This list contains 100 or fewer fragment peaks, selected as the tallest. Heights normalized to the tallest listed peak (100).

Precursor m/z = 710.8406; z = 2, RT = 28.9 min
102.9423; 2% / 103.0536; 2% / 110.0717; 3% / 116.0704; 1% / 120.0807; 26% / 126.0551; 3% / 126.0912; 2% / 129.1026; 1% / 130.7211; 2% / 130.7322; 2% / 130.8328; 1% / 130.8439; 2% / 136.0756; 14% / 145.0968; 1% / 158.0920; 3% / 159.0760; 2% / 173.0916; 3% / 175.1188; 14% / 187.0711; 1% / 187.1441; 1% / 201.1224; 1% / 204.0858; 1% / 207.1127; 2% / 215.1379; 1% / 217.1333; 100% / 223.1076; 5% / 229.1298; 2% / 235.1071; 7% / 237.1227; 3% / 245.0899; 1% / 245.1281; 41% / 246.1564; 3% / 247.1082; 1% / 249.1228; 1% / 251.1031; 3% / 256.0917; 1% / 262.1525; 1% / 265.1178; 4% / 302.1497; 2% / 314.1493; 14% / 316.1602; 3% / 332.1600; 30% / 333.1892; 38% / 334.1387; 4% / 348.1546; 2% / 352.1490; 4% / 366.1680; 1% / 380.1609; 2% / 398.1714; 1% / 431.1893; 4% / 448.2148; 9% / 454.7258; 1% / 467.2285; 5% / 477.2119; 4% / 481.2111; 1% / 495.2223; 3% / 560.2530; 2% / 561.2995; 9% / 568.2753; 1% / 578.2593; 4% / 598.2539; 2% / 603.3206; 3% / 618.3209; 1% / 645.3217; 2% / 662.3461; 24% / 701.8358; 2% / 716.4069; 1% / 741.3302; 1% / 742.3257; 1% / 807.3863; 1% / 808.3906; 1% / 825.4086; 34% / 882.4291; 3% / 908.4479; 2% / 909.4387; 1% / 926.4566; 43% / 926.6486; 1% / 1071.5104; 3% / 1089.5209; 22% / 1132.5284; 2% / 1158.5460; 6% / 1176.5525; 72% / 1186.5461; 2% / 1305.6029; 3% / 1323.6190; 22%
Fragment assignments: 120.0807 (immonium F) | 136.0756 (immonium Y) | 158.0920 (y1-NH3+) | 159.0760 (internal SA) | 175.1188 (y1+) | 187.1441 (internal TI-CO) | 207.1127 (internal FS-CO) | 215.1379 (internal TI) | 217.1333 (a2+) | 223.1076 (internal SY-CO) | 229.1298 (y2-NH3+) | 235.1071 (internal FS) | 237.1227 (internal YT-CO) | 245.1281 (b2+) | 246.1564 (y2+) | 247.1082 (internal YT-H2O) | 251.1031 (internal SY) | 265.1178 (internal YT) | 314.1493 (b3-H2O+) | 316.1602 (y3-NH3+) | 332.1600 (b3+) | 333.1892 (y3+) | 334.1387 (internal SYT-H2O) | 348.1546 (internal TYT-H2O) | 352.1490 (internal SYT) | 366.1680 (internal TYT) | 380.1609 (internal FSY-H2O) | 398.1714 (internal FSY) | 431.1893 (y4-NH3+) | 448.2148 (y4+) | 454.7258 (y8-H2O++) | 467.2285 (a4+) | 477.2119 (b4-H2O+) | 495.2223 (b4+) | 561.2995 (y5+) | 578.2593 (b5-H2O+) | 645.3217 (y6-NH3+) | 662.3461 (y6+) | 701.8358 (parent-H2O++) | 741.3302 (b6-H2O+) | 808.3906 (y7-NH3+) | 825.4086 (y7+) | 908.4479 (y8-H2O+) | 909.4387 (y8-NH3+) | 926.4566 (y8+) | 1071.5104 (y9-H2O+) | 1089.5209 (y9+) | 1158.5460 (y10-H2O+) | 1176.5525 (y10+) | 1305.6029 (y11-H2O+) | 1323.6190 (y11+)
Peptide candidates:
1. PFSYTYTIDSAR (almost certain, 99%)
Modifications: none
Chemical formula: C65H93N15O21
Intensity explained: 92%
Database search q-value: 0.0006
Protein's organism: Drosophila melanogaster
Observed mass: 1419.667 Da

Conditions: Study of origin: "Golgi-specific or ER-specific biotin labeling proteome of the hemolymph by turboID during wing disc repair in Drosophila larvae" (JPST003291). The biological source of the sample is Drosophila melanogaster. The study asks which fat body-derived humoral proteins, secreted through the Golgi, support wing imaginal disc repair in Drosophila larvae. Golgi-targeted (Mgat2-V5-TurboID), ER-targeted (BirA*G3-ER) or cytosolic (V5-TurboID) biotin ligases were expressed in the fat body. Biotinylated hemolymph proteins were profiled at 0 h and 6 h after genetic wing disc ablation, or without ablation, in three biological replicates. Digestion enzyme: trypsin. Acquired on Q Exactive with HCD.